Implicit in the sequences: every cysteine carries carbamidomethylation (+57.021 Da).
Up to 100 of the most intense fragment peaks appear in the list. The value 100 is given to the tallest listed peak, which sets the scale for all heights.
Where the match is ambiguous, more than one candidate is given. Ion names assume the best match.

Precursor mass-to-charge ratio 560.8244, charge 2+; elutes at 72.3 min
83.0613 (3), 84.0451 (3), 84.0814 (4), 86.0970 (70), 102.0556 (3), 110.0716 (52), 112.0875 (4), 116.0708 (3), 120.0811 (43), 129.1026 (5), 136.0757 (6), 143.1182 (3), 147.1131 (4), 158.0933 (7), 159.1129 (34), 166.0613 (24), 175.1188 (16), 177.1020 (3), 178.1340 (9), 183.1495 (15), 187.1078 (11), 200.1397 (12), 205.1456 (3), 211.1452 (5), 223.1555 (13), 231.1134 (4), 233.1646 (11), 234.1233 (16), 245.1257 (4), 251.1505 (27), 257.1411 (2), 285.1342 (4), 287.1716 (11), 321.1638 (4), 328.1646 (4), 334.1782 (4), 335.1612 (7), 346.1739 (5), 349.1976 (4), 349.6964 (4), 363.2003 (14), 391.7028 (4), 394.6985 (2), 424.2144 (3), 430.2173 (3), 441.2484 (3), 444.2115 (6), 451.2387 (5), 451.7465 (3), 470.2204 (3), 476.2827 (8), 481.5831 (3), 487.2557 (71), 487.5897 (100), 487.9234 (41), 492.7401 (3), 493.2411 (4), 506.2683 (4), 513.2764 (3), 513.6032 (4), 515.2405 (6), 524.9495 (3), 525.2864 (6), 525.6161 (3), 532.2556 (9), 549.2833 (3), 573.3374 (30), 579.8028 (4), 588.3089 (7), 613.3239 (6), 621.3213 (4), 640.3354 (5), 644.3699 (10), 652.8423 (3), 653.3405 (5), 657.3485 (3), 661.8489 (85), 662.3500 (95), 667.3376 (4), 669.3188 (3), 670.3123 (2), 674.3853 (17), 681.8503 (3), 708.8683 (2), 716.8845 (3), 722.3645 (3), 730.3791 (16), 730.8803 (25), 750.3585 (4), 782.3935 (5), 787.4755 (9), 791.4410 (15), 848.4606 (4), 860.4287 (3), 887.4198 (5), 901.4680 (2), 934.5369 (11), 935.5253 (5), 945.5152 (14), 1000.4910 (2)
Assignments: 147.1131 y(1) +K, 674.3853 y(6), 787.4755 y(7) +I, 934.5369 y(8) +F, 187.1078 b(2) +SV, 334.1782 b(3) +F, 129.1026 y(1)-18, 159.1129 a(2), 84.0814 imm K-17, 86.0970 imm L/I, 120.0811 imm F
Proposed peptides:
1. SVFINNVLSK (probable, 90%)
Molecular formula: C51H85N13O15
Monoisotopic mass: 1119.6288 Da
Precursor mass error: +4.8 ppm
Bonds covered: 4 of 9
Protein match: Protein ELYS (AHCTF1, Q8WYP5)
Organism: Homo sapiens
Order taken from the database: S1-V2, N5-S9

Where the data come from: Taxon: Homo sapiens. Whole-cell lysates of DIPG cells immunoprecipitated with anti-Flag affinity gel, eluates run on SDS-PAGE, Coomassie-stained bands excised, in-gel digested and analysed by LC-MS/MS on a Q Exactive HF; database search against human UniProt at 1% FDR. The sample: material: anti-Flag immunoprecipitate from whole-cell lysate; extract: Flag affinity pull-down, SDS-PAGE gel bands. Cleaved with trypsin. Precursors were fragmented using HCD; instrument: Q Exactive HF.